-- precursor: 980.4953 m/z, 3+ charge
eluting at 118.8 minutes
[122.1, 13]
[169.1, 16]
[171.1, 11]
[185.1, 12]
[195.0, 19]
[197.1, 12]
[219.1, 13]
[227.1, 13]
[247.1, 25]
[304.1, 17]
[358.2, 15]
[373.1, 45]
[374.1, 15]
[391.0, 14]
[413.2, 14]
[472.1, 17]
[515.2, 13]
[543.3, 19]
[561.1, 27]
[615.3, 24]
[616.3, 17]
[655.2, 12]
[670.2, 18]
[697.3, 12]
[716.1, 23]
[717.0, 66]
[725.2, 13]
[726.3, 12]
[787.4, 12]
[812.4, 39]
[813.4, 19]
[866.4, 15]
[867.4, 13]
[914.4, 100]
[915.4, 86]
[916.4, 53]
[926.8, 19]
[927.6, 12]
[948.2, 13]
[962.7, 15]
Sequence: DMGSVALDPEAGKGN(+0.98)ASPVLDPSDLILTR - low; or DMGSVALDPEAGKGNASPVLDPSDLILTR picked at isotope +1 - very low
Deamidation and a 13C precursor both add about 1 Da.
Precursor neutral mass: 2938.464 Da
Fragment matches, assuming the first: y8 at 914.4, b4-H2O at 373.1, b6 at 561.1, b2 at 247.1, y5 at 615.3, y3 2+ at 195.0, b3 at 304.1, b5-H2O at 472.1, b4-H2O iso1 at 374.1, b4 at 391.0, y9 2+ at 515.2, a2 at 219.1

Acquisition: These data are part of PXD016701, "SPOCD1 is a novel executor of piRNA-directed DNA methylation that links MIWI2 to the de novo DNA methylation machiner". The sample derives from Mus musculus. Protease: trypsin. MS/MS on Orbitrap Fusion Lumos, fragmentation by HCD. MS2 resolution: low (0.5 m/z tolerance).